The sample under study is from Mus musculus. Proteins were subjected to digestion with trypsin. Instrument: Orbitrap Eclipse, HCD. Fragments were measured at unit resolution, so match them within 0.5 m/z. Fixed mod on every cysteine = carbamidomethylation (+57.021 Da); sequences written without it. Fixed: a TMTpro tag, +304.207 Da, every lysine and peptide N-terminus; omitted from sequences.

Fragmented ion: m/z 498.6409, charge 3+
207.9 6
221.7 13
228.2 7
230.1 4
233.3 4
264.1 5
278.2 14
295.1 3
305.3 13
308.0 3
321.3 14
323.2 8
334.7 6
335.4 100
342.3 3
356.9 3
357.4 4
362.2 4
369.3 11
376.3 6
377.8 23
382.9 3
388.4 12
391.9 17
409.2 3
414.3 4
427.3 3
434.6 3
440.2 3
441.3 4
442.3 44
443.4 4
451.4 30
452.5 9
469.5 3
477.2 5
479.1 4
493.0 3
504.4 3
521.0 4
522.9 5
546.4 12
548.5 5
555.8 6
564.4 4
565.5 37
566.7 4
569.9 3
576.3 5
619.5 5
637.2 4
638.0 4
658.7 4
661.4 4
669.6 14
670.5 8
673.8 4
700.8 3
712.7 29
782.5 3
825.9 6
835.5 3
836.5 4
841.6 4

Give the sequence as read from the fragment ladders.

The precursor has m/z 498.6409 and charge 3+, which gives a neutral mass of 1492.901 Da.

y series read C-terminus first; origin at water plus a proton (19.018):
y1 451.4: +432.4 = K(+304.21)
y2 565.5: +114.1 = N
y3 712.7: +147.2 = F
The gap from the last y ion to the whole peptide (MH+) is 781.2, which corresponds to an unassigned stretch

b series from the N-terminal end, starting value H+ (1.007):
b1 442.3: +441.3 = H with the terminal +304.21
b3 669.6: +227.3 = a mass that would fit A + R, or L/I + N, or Q + V
b4 782.5: +112.9 = L/I
Last b ion to MH+ minus water: 693.4 = an unassigned stretch

Partial sequence: H<227.3>LFNK. I and L are not distinguished.

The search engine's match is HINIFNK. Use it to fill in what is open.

- IN: calculated 227.127, observed 227.3
Whole peptide: calculated 1492.901 Da, measured 1492.901.

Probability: 99%
Peak annotations: b1²⁺ = 221.7 | b2²⁺ = 278.2 | b3²⁺ = 335.4 | b4²⁺ = 391.9 | b1 = 442.3 | b1 iso1 = 443.4 | y1 = 451.4 | y1 iso1 = 452.5 | y2 = 565.5 | y2 iso1 = 566.7 | b3 = 669.6 | y3 = 712.7 | b4 = 782.5